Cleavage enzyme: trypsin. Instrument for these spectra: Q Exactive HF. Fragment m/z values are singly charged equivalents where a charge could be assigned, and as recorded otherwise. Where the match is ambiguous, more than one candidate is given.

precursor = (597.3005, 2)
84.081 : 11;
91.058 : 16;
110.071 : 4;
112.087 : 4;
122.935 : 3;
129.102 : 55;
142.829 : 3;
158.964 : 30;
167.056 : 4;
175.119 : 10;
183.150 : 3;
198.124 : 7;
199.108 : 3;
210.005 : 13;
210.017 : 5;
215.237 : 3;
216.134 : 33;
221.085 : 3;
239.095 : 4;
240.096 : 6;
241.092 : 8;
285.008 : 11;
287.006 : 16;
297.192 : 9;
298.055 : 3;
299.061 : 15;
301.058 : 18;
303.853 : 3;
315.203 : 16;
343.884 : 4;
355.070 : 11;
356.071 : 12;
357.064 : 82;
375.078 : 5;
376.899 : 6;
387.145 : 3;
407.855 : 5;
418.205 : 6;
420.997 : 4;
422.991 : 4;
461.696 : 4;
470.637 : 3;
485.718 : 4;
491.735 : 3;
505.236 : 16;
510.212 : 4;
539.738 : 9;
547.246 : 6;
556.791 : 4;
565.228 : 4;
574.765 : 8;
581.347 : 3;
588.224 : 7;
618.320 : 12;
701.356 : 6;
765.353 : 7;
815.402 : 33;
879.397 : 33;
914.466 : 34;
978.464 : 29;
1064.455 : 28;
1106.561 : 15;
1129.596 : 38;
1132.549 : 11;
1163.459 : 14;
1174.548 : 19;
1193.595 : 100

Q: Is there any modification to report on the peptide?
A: Yes, the peptide bears oxidation on M5.

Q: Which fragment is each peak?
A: y(1) +R 175.119 | y(4) +GGE 418.205 | y(5) +S 505.236 | y(6) +L 618.320 | y(7) +M(ox) 765.353 | y(8) +N 879.397 | y(9) +V 978.464 | y(10) +K 1106.561 | b(2) +SK 216.134 | b(3) +V 315.203 | y(7)-CH4SO 701.356 | y(9)-CH4SO 914.466 | b(2)-H2O 198.124 | b(2)-NH3 199.108 | b(3)-H2O 297.192 | b(8)-H2O 815.402 | precursor 1193.595 | imm(K-NH3) 84.081 | imm(R-NH3) 112.087

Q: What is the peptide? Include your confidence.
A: SKVNM(ox)LSGGER (confidence 99%)

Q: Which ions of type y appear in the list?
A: y1, y4, y5, y6, y7, y8, y9 and y10.

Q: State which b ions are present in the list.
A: b2 and b3.